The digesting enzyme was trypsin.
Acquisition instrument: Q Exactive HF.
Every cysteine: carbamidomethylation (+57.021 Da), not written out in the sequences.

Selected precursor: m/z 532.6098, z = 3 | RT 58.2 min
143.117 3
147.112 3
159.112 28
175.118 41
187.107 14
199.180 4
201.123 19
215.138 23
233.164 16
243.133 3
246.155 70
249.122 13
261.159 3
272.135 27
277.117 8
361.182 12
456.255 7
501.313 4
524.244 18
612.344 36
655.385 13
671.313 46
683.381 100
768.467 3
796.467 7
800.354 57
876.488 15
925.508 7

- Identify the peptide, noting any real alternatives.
  RN(+0.98)ALVGAIEFYDAR [0.98]

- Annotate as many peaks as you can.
  y1 175.118; IE-CO internal 215.138; IE internal 243.133; y2 246.155; EF-CO internal 249.122; b2 272.135; EF internal 277.117; y3 361.182; b4 456.255; y4 524.244; b6 612.344; a7 655.385; y5 671.313; b7 683.381; a8 768.467; b8 796.467; y6 800.354; b9 925.508

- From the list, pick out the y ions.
  y1, y2, y3, y4, y5 and y6.

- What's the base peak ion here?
  It is b7 at m/z 683.381: the first 7 residues (RNALVGA), charge 1+.